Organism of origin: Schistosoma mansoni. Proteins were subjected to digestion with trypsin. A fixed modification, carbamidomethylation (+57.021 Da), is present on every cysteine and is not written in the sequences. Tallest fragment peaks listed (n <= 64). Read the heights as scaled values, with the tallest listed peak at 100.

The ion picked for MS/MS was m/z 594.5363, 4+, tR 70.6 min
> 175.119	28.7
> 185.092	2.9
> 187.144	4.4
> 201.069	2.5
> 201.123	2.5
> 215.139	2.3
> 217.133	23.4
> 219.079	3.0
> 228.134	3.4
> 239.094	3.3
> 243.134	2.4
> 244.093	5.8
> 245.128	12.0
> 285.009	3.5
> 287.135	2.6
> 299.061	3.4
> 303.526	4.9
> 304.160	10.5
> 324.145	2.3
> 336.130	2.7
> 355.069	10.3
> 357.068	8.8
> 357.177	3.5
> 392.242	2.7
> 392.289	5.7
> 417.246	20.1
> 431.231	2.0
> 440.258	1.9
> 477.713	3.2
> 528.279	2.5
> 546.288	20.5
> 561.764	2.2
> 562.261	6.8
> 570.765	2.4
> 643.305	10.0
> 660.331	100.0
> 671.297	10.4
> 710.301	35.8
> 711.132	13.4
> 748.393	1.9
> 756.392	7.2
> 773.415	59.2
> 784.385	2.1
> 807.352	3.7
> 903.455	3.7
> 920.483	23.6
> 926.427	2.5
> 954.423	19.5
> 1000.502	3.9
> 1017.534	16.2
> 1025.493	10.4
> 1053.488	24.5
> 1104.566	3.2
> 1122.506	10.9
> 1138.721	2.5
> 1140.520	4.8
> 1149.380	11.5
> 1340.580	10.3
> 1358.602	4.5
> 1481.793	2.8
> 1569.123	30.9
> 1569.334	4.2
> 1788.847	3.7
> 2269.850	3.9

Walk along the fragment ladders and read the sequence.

Precursor m/z = 594.5363, charge = 4+, neutral mass = 2374.116 Da.

Here is the y series, read from the C-terminus and starting from water plus a proton (19.018):
y1 175.119: +156.101 = R
y2 304.160: +129.041 = E
y3 417.246: +113.086 = L/I
y4 546.288: +129.042 = E
y5 660.331: +114.043 = N
y6 773.415: +113.084 = L/I
y7 920.483: +147.068 = F
y8 1017.534: +97.051 = P
y9 1104.566: +87.032 = S
From the final y ion to the full peptide (MH+): 1270.56 = an unresolved gap

With a proton (1.007) as the starting point, the b ladder from the N-terminus reads:
b2 324.145: +323.138 = perhaps H + W (order unknown)
b(n) 710.301: +386.156 = an unresolved gap
b(n) 807.352: +97.051 = P
b(n) 954.423: +147.071 = F
b(n) 1053.488: +99.065 = V
b(n) 1140.520: +87.032 = S
b(n) 1358.602: +218.082 = perhaps A + M(+15.99), or M + S (order unknown)

The complement of y 1104.566 lies 131.04 from b 1140.520: M

What the steps support is [gap 323.138][gap 386.156]PFVSMSPFLNELER; they leave the rest open. L = Leu or Ile.

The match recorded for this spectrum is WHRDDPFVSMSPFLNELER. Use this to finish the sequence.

The gap of 323.138 is WH, calculated 323.138.
The gap of 386.156 is RDD, calculated 386.155.
The whole peptide comes to 2374.116 Da, against 2374.116 measured.

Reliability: 98%
Ion assignments: 175.119 y1; 304.160 y2; 417.246 y3; 546.288 y4; 660.331 y5; 773.415 y6; 920.483 y7; 1017.534 y8; 1104.566 y9; 324.145 b2; 710.301 b5; 807.352 b6; 954.423 b7; 477.713 b7(2+); 1053.488 b8; 1140.520 b9; 570.765 b9(2+); 1358.602 b11; 287.135 y2-17; 528.279 y4-18; 643.305 y5-17; 756.392 y6-17; 903.455 y7-17; 1000.502 y8-17; 1122.506 b9-18; 561.764 b9-18(2+); 1340.580 b11-18; 926.427 a7; 1025.493 a8; 185.092 internal SP; 201.069 internal SM-18; 215.139 internal EL-28; 217.133 internal PF-28; 219.079 internal SM; 228.134 internal LN; 243.134 internal EL; 244.093 internal NE; 245.128 internal PF; 357.177 internal LNE; 431.231 internal PFVS